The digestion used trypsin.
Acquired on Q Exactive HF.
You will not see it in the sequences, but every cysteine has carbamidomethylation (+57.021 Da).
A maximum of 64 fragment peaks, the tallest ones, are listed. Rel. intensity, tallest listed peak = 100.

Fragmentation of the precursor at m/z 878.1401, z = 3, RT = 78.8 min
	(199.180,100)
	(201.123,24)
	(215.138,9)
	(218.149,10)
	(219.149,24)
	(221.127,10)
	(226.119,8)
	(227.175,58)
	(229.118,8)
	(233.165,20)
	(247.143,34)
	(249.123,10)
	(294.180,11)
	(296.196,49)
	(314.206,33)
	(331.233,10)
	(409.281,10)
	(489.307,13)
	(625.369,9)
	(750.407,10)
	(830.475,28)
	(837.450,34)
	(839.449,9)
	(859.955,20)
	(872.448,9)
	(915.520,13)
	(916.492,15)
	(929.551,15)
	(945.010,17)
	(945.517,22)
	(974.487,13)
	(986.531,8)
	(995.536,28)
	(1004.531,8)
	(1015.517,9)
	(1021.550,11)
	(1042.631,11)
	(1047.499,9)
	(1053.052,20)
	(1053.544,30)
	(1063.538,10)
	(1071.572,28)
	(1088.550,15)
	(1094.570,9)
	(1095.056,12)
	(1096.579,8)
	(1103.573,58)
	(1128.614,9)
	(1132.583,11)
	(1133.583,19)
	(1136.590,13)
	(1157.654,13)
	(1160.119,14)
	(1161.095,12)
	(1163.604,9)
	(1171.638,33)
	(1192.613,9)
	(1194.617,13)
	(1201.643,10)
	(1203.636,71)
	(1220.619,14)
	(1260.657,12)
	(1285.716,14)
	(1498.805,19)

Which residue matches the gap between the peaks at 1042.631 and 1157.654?
It works out to 115.023, which fits aspartate (D) (residue mass 115.027).

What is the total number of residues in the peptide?
Peptide length = 25 residues.

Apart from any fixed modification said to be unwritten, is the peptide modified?
Yep: oxidation on M11.

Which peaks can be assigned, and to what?
a2 at 199.180, y23^2 at 1203.636, y21^2 at 1103.573, b2 at 227.175, b3-18 at 296.196, y23-64^2 at 1171.638, b3 at 314.206, y8 at 830.475, y19^2 at 995.536, y21-64^2 at 1071.572, y2-17 at 201.123, y18^2 13C at 945.517, y20^2 at 1053.052, y16^2 at 859.955, y18^2 at 945.010, y9 at 929.551, y17^2 at 916.492, y12 at 1285.716, y22^2 at 1160.119, y23-18^2 at 1194.617, y11 at 1157.654, y5 at 489.307, y21-17^2 at 1095.056, y10 at 1042.631, b4-18 at 409.281, y2 at 218.149, y3 at 331.233, y21-18^2 at 1094.570, internal IT at 215.138, internal DL at 229.118, y19-18^2 at 986.531

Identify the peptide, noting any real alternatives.
ILSITDTGIGM(+15.99)TKQDLVNNLGTIAK
P(correct): 90%

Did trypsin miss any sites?
1, C-terminal to K13.

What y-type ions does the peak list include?
y2, y3, y5, y8, y9, y10, y11, y12, y16, y17, y18, y19, y20, y21, y22 and y23.